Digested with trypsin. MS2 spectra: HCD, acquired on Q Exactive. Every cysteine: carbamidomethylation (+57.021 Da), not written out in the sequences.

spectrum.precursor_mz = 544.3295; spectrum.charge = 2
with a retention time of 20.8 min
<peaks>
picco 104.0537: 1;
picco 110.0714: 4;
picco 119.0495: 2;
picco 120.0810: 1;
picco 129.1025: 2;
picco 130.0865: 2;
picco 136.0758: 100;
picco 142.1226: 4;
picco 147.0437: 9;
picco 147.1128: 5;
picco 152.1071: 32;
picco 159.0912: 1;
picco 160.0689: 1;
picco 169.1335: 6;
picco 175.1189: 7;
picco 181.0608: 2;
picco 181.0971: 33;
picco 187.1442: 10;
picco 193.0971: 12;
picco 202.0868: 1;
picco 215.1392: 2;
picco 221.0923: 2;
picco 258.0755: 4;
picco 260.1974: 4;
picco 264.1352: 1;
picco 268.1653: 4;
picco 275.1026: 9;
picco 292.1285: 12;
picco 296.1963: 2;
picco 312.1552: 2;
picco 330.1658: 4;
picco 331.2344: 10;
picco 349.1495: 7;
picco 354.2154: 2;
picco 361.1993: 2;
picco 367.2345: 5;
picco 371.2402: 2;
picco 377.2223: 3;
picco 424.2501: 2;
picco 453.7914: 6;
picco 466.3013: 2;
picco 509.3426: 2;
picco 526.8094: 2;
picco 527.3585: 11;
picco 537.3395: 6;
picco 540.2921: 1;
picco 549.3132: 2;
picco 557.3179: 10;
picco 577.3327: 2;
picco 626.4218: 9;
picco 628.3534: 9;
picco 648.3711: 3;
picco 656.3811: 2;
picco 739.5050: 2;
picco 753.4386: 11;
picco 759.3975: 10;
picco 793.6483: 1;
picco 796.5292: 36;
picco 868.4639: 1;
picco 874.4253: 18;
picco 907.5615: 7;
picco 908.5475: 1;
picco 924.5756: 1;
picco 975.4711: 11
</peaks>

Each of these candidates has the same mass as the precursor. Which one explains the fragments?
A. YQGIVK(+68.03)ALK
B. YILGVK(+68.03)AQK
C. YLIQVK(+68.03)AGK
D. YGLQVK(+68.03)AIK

A, YQGIVK(+68.03)ALK. The b and y ions that match come to 10 for A, 2 for B, 2 for C and 7 for D.

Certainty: 0.99
Peak annotations:
- 147.1128: y1+
- 260.1974: y2+
- 331.2344: y3+
- 527.3585: y4+
- 626.4218: y5+
- 739.5050: y6+
- 796.5292: y7+
- 924.5756: y8+
- 292.1285: b2+
- 349.1495: b3+
- 129.1025: y1-H2O+
- 130.0865: y1-NH3+
- 509.3426: y4-H2O+
- 907.5615: y8-NH3+
- 275.1026: b2-NH3+
- 264.1352: a2+
- 268.1653: K(+68.03)A internal
- 296.1963: VK(+68.03) internal
- 367.2345: VK(+68.03)A internal
- 466.3013: GIVK(+68.03) internal
- 136.0758: Y immonium